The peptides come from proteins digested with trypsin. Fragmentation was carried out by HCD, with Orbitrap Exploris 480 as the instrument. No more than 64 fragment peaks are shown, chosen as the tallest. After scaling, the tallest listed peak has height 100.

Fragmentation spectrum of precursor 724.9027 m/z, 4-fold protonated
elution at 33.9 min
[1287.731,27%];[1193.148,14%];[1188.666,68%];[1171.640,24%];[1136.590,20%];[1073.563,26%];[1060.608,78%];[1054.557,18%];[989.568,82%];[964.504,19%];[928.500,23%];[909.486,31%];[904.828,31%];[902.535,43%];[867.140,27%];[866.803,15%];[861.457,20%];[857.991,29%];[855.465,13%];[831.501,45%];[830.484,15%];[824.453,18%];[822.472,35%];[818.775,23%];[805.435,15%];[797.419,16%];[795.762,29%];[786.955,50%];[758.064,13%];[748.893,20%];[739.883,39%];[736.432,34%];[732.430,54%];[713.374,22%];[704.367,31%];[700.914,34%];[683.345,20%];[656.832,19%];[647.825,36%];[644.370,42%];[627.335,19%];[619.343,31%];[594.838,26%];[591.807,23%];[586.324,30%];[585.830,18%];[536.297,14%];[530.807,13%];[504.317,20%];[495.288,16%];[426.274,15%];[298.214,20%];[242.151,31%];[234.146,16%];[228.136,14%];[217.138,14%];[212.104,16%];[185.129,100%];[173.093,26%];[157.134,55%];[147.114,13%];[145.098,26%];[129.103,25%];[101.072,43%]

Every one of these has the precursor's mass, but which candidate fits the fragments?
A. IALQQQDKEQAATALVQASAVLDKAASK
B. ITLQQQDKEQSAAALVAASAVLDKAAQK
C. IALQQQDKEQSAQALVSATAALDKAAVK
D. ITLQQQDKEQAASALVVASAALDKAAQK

A, namely IALQQQDKEQAATALVQASAVLDKAASK.

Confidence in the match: almost certain, 99%
Fragment matches:
185.129 → b2
989.568 → y10
1060.608 → y11
1188.666 → y12
157.134 → a2
732.430 → y7
786.955 → y16^2
831.501 → y8
902.535 → y9
101.072 → Imm-Q
644.370 → y13^2
739.883 → b14-H2O^2
822.472 → y17^2
700.914 → y14^2
736.432 → y15^2
619.343 → y6
704.367 → b13-H2O^2
904.828 → y26^3
242.151 → int(LQ)
586.324 → y12-NH3^2
857.991 → y18^2
867.140 → y25^3
1287.731 → y13
145.098 → int(AT-CO)
594.838 → y12^2
173.093 → int(AT)
129.103 → y1-H2O
1171.640 → y12-NH3
928.500 → y27^3
591.807 → b10^2
713.374 → b13^2
748.893 → b14^2
504.317 → y5
298.214 → b3
627.335 → b11^2
824.453 → y24^3
585.830 → y12-H2O^2
1054.557 → b9
495.288 → y10^2
234.146 → y2
797.419 → b7
805.435 → b15^2
426.274 → b4
228.136 → int(VQ)
530.807 → y11^2
147.114 → y1